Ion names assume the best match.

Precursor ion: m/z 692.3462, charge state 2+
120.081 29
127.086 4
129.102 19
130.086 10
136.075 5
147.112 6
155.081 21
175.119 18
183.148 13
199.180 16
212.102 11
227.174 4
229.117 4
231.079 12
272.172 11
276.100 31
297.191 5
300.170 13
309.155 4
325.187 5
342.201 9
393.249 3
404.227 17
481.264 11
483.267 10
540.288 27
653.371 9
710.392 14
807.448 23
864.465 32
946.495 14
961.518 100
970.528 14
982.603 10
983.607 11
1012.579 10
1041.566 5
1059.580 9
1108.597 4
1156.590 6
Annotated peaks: 175.119 y1; 272.172 y2; 483.267 y4; 540.288 y5; 653.371 y6; 710.392 y7; 807.448 y8; 404.227 y8(2+); 864.465 y9; 961.518 y10; 481.264 y10(2+); 1108.597 y11; 276.100 b3; 127.086 internal PG-CO; 155.081 internal PG; 309.155 internal PNP; 120.081 immonium F
Putative peptide: SGMFPGPGLGPNPR (99%)
Mods: none
Molecular formula: C61H94N18O17S
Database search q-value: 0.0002
Species: Mus musculus
Measured neutral mass: 1382.678 Da
Order not fixed by the main ion series: S1-M3, P11-N12
Likely interfering peptide: GGPILGNVTISAER, 2+, precursor 692.38. Ions: 212.102 b3; 325.187 b4; 946.495 y9; 1059.580 y10

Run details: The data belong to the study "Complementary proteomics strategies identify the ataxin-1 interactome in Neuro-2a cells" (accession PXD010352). The sample under study is from Mus musculus. Peptides were generated by digestion with trypsin. Instrument for these spectra: Q Exactive.